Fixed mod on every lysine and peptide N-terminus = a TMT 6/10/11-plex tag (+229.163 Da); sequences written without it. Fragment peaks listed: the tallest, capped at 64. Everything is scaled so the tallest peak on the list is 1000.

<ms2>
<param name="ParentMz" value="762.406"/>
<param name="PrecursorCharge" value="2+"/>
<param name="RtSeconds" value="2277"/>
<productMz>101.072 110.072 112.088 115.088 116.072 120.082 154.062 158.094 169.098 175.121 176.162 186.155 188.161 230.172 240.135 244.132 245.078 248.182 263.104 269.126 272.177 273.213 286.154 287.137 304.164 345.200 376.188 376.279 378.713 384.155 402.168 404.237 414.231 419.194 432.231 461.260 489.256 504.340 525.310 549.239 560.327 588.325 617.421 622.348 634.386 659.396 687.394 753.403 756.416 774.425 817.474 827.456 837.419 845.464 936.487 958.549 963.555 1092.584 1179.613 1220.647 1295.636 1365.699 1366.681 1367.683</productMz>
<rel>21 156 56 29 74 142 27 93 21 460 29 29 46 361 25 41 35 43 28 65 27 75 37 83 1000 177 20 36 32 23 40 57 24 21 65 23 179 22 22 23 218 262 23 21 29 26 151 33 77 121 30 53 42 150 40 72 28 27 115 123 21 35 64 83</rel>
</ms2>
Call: DSGVVSALFDER
Confidence in the match: 0.99
Lower-ranked matches: none found
Molecular formula: C63[13C]4H107N16[15N]O23; Bonds covered: 11 of 11; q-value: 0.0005
What each peak is: 175.121 is y1 | 304.164 is y2 | 419.194 is y3 | 837.419 is y7 | 936.487 is y8 | 1092.584 is y10 | 1179.613 is y11 | 345.200 is b1 | 432.231 is b2 | 489.256 is b3 | 588.325 is b4 | 687.394 is b5 | 774.425 is b6 | 845.464 is b7 | 958.549 is b8 | 1220.647 is b10 | 158.094 is y1-17 | 286.154 is y2-18 | 287.137 is y2-17 | 402.168 is y3-17 | 549.239 is y4-17 | 756.416 is b6-18 | 827.456 is b7-18 | 404.237 is a2 | 461.260 is a3 | 560.327 is a4 | 659.396 is a5 | 817.474 is a7 | 753.403 is precursor-18^2 | 244.132 is int(SGV) | 245.078 is int(DE) | 263.104 is int(FD) | 376.188 is int(LFD) | 112.088 is imm R-17 | 120.082 is imm F | 230.172 is tag ion

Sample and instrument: Digestion was done with trypsin. Note that fragmentation was by HCD.